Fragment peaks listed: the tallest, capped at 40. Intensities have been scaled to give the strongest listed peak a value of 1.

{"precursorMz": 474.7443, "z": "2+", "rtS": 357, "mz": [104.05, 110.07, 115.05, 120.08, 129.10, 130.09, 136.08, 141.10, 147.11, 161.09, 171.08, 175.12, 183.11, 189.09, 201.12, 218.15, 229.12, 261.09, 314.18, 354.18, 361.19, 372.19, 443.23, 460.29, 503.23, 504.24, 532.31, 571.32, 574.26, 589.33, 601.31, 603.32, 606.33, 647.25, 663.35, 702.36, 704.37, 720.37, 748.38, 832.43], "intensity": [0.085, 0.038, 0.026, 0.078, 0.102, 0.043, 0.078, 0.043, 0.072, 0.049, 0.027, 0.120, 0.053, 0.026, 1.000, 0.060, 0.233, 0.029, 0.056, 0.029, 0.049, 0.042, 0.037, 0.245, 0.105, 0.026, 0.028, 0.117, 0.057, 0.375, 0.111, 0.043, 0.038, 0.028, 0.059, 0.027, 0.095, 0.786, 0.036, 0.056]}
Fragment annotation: 147.11 is y1 +K; 218.15 is y2 +A; 460.29 is y3 +K[GG]; 589.33 is y4 +E; 720.37 is y5 +M; 229.12 is b2 +DL; 129.10 is y1-H2O; 130.09 is y1-NH3; 571.32 is y4-H2O; 702.36 is y5-H2O; 201.12 is a2; 261.09 is internal-ME; 314.18 is internal-K[GG]A; 354.18 is internal-EK[GG]-H2O; 372.19 is internal-EK[GG]; 443.23 is internal-EK[GG]A; 503.23 is internal-MEK[GG]; 574.26 is internal-MEK[GG]A; 104.05 is immonium M
ID: DLMEK[GG]AK (0.99)
Mods: a diglycine remnant of ubiquitin on K5
Formula: C39H69N11O14S
Theoretical neutral mass: 947.4746 Da
Precursor mass error: -0.6 ppm
Organism: Mus musculus
Measured neutral mass: 947.474 Da
Residues whose order the peaks leave open: D1-L2

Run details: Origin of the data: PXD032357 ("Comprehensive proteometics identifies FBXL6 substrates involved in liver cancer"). The sample is from Mus musculus. Conditions of this sample: material: liver tissue; health: normal tissue. Peptides were generated by digestion with trypsin. Recorded with HCD fragmentation (instrument: Orbitrap Fusion).